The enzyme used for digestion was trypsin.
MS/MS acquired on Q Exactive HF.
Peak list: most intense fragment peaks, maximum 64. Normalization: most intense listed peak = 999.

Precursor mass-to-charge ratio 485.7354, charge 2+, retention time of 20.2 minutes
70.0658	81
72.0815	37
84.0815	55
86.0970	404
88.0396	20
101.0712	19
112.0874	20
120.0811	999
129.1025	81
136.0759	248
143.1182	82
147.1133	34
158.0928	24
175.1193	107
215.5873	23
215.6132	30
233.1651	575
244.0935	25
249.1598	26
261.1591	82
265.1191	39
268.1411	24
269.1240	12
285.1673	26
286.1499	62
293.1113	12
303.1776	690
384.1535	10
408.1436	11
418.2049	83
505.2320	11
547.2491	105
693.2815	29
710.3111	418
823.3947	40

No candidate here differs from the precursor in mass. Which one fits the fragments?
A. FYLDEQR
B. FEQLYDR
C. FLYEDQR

C - FLYEDQR. b and y ions matched to peaks: 4 for A, 2 for B and 7 for C.

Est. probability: 0.99
What each peak is: 120.0811 F immonium | 303.1776 y2 | 233.1651 a2 | 710.3111 y5 | 86.0970 L/I immonium | 136.0759 Y immonium | 175.1193 y1 | 547.2491 y4 | 418.2049 y3 | 261.1591 b2 | 286.1499 y2-NH3 | 823.3947 y6 | 265.1191 y4-H2O++ | 693.2815 y5-NH3 | 285.1673 y2-H2O | 244.0935 int DQ | 158.0928 y1-NH3 | 112.0874 R-NH3 immonium | 88.0396 D immonium | 101.0712 Q immonium | 293.1113 int YE | 408.1436 int YED